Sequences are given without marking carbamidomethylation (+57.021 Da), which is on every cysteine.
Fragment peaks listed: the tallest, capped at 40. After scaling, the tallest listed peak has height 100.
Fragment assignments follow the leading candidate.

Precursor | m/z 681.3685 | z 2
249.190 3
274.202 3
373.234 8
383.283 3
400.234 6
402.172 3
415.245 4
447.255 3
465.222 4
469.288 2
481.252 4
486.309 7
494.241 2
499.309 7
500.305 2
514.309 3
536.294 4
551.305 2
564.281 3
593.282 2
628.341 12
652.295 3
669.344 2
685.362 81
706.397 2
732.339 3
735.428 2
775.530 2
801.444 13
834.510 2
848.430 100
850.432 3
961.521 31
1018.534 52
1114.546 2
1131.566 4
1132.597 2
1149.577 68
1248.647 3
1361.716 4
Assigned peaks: 400.234 = y3 | 628.341 = y5 | 685.362 = y6 | 848.430 = y7 | 961.521 = y8 | 481.252 = y8++ | 1018.534 = y9 | 1149.577 = y10 | 1248.647 = y11 | 514.309 = b5 | 1131.566 = y10-H2O | 465.222 = MGLY internal
Peptide candidates: {"IVMGLYGEVQPR": 0.99}
Molecular formula: C61H100N16O17S
Calculated monoisotopic mass: 1360.7173 Da
Precursor error: +3.8 ppm
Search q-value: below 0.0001
Measured neutral mass: 1360.722 Da
Order not fixed by the main ion series: E8-V9, Q10-R12

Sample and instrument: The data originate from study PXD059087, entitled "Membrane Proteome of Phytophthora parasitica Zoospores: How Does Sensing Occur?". The sample is from Phytophthora nicotianae. Recorded for this sample: material: zoospore flagella membrane fraction; time: zoospore stage; medium: V8 liquid medium, then 2% water agar for 7 days, zoospores released in water; extract: membrane-enriched (Mem-PER), SDS-PAGE gel band in-gel tryptic digest. The protease used was trypsin. Measured on timsTOF Pro.